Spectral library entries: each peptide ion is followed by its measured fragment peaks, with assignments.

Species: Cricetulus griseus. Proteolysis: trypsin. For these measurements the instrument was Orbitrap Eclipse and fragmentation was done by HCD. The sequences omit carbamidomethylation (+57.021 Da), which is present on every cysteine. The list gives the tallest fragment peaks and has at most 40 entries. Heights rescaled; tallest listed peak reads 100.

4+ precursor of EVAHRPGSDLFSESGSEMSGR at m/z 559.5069
159.076 <20> 175.118 <27> [y1] 199.071 <23> [int. SE-H2O] 201.124 <30> [a2] 217.081 <25> [int. SE]
219.149 <16> 229.119 <16> [b2] 232.140 <18> [y2] 247.144 <17> 272.172 <16>
319.171 <67> [y3] 450.212 <100> [y4] 466.220 <24> [b9-H2O^2] 475.226 <44> [b9^2] 488.242 <26>
522.764 <24> [b10-H2O^2] 531.769 <62> [b10^2] 538.625 <58> 550.787 <24> 579.252 <51> [y5]
603.343 <48> 605.303 <48> [b11^2] 630.810 <17> 639.813 <59> [b12-H2O^2] 648.819 <29> [b12^2]
658.351 <53> 666.283 <35> [y6] 702.415 <38> 704.333 <35> [b13-H2O^2] 705.299 <19> [y7-H2O]
713.337 <35> [b13^2] 723.306 <47> [y7] 758.362 <22> 785.367 <15> [b15^2] 786.404 <17>
792.338 <16> 810.341 <39> [y8] 819.879 <15> [b16-H2O^2] 830.473 <45> 871.453 <26>
Assignment confidence: 99%

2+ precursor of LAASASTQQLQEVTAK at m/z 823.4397
157.133 <32> [a2] 159.076 <15> [int. AS] 185.129 <66> [b2] 200.139 <15> [y2-H2O] 212.103 <13> [int. TQ-H2O]
218.150 <19> [y2] 228.134 <10> 230.114 <11> [int. TQ] 254.149 <13> 256.166 <29> [b3]
283.140 <11> 301.150 <13> [int. AASA] 319.197 <60> [y3] 325.188 <40> [b4-H2O] 343.197 <19> [b4]
382.172 <25> 396.224 <14> [b5-H2O] 414.236 <12> [b5] 418.264 <24> [y4] 547.308 <28> [y5]
675.365 <38> [y6] 731.373 <11> [y14^2] 788.455 <42> [y7] 805.397 <14> 814.427 <14> [p-H2O^2]
815.387 <11> 899.480 <16> [y8-NH3] 916.513 <38> [y8] 917.505 <13> 1027.536 <13> [y9-NH3]
1044.570 <60> [y9] 1145.614 <50> [y10] 1196.632 <13> 1197.612 <10> 1214.634 <10> [y11-H2O]
1215.618 <11> [y11-NH3] 1232.643 <100> [y11] 1303.682 <53> [y12] 1390.716 <37> [y13] 1461.754 <25> [y14]
Assignment confidence: 99%

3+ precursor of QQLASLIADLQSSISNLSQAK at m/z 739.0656
201.123 <22> [y2-NH3] 216.097 <21> [int. QS] 218.150 <22> [y2] 235.108 <19> 242.150 <20> [int. QL]
245.185 <17> 246.109 <15> 261.159 <28> 330.181 <23> 348.193 <50>
353.183 <30> [b3-NH3] 377.725 <34> 413.247 <28> 424.220 <20> [b4-NH3] 433.240 <47> [y4]
449.255 <19> 467.264 <21> 477.249 <33> 495.258 <33> 546.321 <17> [y5]
608.342 <18> 623.353 <33> [b6-H2O] 641.358 <41> [b6] 660.368 <24> [y6] 736.433 <18> [b7-H2O]
737.422 <16> [b7-NH3] 747.398 <100> [y7] 754.443 <22> [b7] 860.476 <43> [y8] 914.939 <27>
922.490 <32> [b9-H2O] 940.508 <58> [b9] 947.515 <52> [y9] 973.422 <23> 1022.977 <31>
1034.547 <95> [y10] 1120.489 <57> 1130.542 <20> 1145.580 <19> [y11-NH3] 1162.592 <34>
Assignment confidence: 99%

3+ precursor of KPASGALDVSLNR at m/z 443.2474
143.118 <3> 147.113 <4> 169.097 <5> [int. PA] 173.128 <8> [int. SL-CO] 175.118 <15> [y1]
183.113 <4> [int. SL-H2O] 185.165 <5> 187.108 <12> [int. VS] 191.319 <3> 197.128 <5>
201.124 <6> [int. SL] 215.141 <3> 221.085 <4> 226.155 <6> [b2] 229.116 <4> [int. LD]
244.165 <5> 272.136 <7> [y2-NH3] 289.163 <14> [y2] 386.182 <3> 402.248 <20> [y3]
408.236 <3> 434.231 <4> 472.253 <3> [y4-NH3] 489.277 <100> [y4] 512.280 <45> [b6]
551.807 <5> 588.345 <24> [y5] 612.296 <6> 617.323 <4> 622.269 <6>
625.366 <15> [b7] 640.313 <5> 668.338 <3> 685.364 <4> [y6-H2O] 695.418 <7>
703.369 <24> [y6] 716.389 <4> 740.392 <53> [b8] 839.468 <5> [b9] 1051.386 <3>
Assignment confidence: 99%

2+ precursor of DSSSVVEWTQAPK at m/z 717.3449
173.128 <8> 175.071 <11> [a2] 185.165 <11> 187.107 <49> [int. SV] 203.066 <17> [b2]
215.102 <23> 244.095 <12> 244.165 <34> [y2] 254.077 <11> 254.149 <8>
256.129 <12> 272.088 <23> [b3-H2O] 315.203 <19> [y3] 341.107 <31> 359.119 <36> [b4-H2O]
369.176 <9> 377.132 <8> [b4] 413.217 <8> 430.192 <12> 440.177 <10>
458.187 <32> [b5-H2O] 476.196 <8> [b5] 544.308 <26> [y5] 616.281 <8> 618.323 <11>
620.320 <8> 699.343 <8> 715.343 <9> 730.390 <44> [y6] 859.429 <69> [y7]
875.470 <13> 876.477 <21> 884.456 <9> 958.496 <100> [y8] 971.482 <15>
1057.559 <19> [y9] 1092.554 <9> 1144.599 <14> [y10] 1220.605 <10> 1285.617 <8>
Assignment confidence: 99%